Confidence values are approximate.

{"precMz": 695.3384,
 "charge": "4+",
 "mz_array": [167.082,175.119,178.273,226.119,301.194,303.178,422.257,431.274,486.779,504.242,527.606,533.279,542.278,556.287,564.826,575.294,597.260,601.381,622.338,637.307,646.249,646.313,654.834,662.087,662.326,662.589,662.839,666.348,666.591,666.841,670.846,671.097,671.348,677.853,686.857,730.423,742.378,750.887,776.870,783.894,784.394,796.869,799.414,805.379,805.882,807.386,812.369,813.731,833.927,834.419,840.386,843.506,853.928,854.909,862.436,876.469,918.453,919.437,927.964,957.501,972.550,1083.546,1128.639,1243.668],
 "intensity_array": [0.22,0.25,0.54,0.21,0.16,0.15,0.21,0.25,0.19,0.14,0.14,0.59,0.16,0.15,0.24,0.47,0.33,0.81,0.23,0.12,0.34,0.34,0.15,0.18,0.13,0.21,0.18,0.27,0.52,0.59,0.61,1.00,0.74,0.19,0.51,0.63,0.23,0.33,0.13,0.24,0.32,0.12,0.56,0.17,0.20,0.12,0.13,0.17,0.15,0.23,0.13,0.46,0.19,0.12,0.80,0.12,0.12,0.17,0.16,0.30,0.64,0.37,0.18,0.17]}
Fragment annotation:
- y1, 175.119
- internal-PQ, 226.119
- y5^2, 301.194
- y2, 303.178
- y7^2, 422.257
- y3, 431.274
- y8^2, 486.779
- y14^3, 533.279
- b10-H3PO4^2, 542.278
- y10^2, 564.826
- y5, 601.381
- y11^2, 622.338
- b12-H3PO4^2, 654.834
- precursor-H3PO4^4, 670.846
- precursor-H3PO4^4 13C, 671.097
- precursor-H3PO4^4 13C2, 671.348
- y12-H2O^2, 677.853
- y12^2, 686.857
- y6, 730.423
- y13-NH3^2, 742.378
- y13^2, 750.887
- b14-H3PO4^2, 776.870
- y14^2, 799.414
- b15-H3PO4^2, 805.379
- b15-H3PO4^2 13C, 805.882
- y15-H3PO4^2, 833.927
- y15-H3PO4^2 13C, 834.419
- y7, 843.506
- b16-H3PO4^2, 854.909
- y16-H3PO4^2, 862.436
- b17-H3PO4^2, 919.437
- b8, 957.501
- y8, 972.550
- b10-H3PO4, 1083.546
- y10, 1128.639
- y11, 1243.668
Candidates:
- KIKNENTEGS(ph)PQEDGVELEGLKQR (prob. 0.98)
Modified residues: phosphorylation on S10
Error: +0.4 ppm
Bond coverage: 13 of 23
Measured neutral mass: 2777.324 Da

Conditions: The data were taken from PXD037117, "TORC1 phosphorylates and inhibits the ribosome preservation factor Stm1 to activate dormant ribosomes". Species listed for the study: Saccharomyces cerevisiae and Homo sapiens. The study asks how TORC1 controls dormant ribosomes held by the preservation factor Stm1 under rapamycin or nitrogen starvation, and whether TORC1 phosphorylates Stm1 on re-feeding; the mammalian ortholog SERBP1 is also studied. The sample: extract: phosphopeptides (Fe(III)-IMAC enrichment). Instrument of acquisition: Orbitrap Fusion Lumos.